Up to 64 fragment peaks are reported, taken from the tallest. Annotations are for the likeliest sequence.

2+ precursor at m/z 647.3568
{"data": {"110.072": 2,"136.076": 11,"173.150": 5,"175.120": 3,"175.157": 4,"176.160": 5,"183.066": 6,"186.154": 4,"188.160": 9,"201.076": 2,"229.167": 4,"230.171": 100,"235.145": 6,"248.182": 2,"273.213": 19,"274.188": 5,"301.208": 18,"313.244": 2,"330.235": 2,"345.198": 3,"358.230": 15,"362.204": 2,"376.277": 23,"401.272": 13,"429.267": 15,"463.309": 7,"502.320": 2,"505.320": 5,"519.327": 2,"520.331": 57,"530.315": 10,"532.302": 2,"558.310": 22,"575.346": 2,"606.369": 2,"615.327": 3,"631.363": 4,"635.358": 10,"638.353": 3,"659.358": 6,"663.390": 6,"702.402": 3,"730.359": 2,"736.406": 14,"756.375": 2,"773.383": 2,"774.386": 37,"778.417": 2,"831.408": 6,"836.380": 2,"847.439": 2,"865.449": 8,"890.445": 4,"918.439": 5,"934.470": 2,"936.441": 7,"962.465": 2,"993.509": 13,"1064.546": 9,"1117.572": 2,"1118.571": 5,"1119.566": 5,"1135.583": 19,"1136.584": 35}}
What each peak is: cleaved tag at 230.17, a1 at 273.21, b1 at 301.21, a2 at 330.24, b2 at 358.23, y1 at 376.28, a3 at 401.27, b3 at 429.27, y2 at 463.31, y3-H2O at 502.32, y3 at 520.33, a4 at 530.32, b4 at 558.31, a5 at 631.36, y4 at 635.36, parent-H2O^2+ at 638.35, b5 at 659.36, y5 at 736.41, b6-H2O at 756.38, b6 at 774.39, b7 at 831.41, y6-H2O at 847.44, y6 at 865.45, a8 at 890.45, b8 at 918.44, y8 at 993.51
Likeliest peptide: [TMT6plex]-AGAETN[Deamidated]GSK[TMT6plex]
Conf.: 0.99
Alternatives: n/a
Mods: a TMT 6/10/11-plex tag on the N-terminus, deamidation on N6 and a TMT 6/10/11-plex tag on K9
Explained intensity: 68%
Cleavages seen: 8 of 8
Measured neutral mass: 1292.699 Da
Order taken from the database: none

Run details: Species: Mus musculus. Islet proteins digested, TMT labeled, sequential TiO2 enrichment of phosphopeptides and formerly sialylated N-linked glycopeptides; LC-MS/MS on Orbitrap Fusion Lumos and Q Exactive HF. Sample details: strain: C57BL/6J; material: pancreatic islets.